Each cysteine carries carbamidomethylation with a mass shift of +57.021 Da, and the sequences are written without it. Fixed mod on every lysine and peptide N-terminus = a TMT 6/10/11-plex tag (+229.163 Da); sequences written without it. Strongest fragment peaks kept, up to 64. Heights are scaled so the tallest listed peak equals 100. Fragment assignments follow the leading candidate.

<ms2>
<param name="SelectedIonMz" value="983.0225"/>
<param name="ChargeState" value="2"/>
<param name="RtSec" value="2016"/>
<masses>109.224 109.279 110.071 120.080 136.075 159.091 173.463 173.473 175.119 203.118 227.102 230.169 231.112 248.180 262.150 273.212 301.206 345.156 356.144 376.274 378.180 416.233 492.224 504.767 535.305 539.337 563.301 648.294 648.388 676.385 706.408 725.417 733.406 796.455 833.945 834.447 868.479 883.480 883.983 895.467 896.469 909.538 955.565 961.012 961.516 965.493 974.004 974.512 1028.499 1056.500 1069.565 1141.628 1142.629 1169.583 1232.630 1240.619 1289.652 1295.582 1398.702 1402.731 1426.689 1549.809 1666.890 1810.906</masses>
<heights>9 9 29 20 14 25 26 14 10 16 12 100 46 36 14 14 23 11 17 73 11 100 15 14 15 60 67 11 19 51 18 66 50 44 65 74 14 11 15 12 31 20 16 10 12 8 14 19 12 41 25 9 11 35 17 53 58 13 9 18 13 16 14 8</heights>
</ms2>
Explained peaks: y1 = 376.274, y2 = 539.337, y3 = 725.417, y4 = 796.455, y5 = 909.538, y6 = 1069.565, y7 = 1232.630, y8 = 1289.652, y9 = 1402.731, y10 = 1549.809, b1 = 301.206, b2 = 416.233, b3 = 563.301, b4 = 676.385, b5 = 733.406, b6 = 896.469, b7 = 1056.500, b8 = 1169.583, b9 = 1240.619, b10 = 1426.689, a1 = 273.212, a3 = 535.305, a4 = 648.388, a6 = 868.479, a7 = 1028.499, a10 = 1398.702, p-H2O++ = 974.004, p-NH3++ = 974.512, internal-CLA = 345.156, imm. F = 120.080, imm. Y = 136.075, imm. W = 159.091, tag ion = 230.169
Putative IDs:
  ADFIGYCLAWYK: 99%
Chemical formula: C89[13C]8H139N17[15N]2O22S; Calculated mass: 1964.0272 Da; Share of listed intensity explained: 66%; Bonds covered: 11 of 11; Species: Chaetomium thermophilum; Order not fixed by the main ion series: none

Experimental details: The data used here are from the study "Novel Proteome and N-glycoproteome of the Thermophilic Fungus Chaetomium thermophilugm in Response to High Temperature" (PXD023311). Sample from Thermochaetoides thermophila. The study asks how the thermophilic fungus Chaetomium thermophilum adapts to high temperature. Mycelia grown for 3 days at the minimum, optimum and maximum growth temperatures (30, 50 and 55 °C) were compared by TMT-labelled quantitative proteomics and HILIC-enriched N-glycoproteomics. Experimental condition: strain: CGMCC 3.17990; material: mycelium; medium: CCM medium; time: 3 days growth; temperature: 30, 50 and 55 °C mixed in one TMT set; fraction: 5. The peptides come from proteins digested with trypsin. These are HCD spectra acquired on Q Exactive Plus.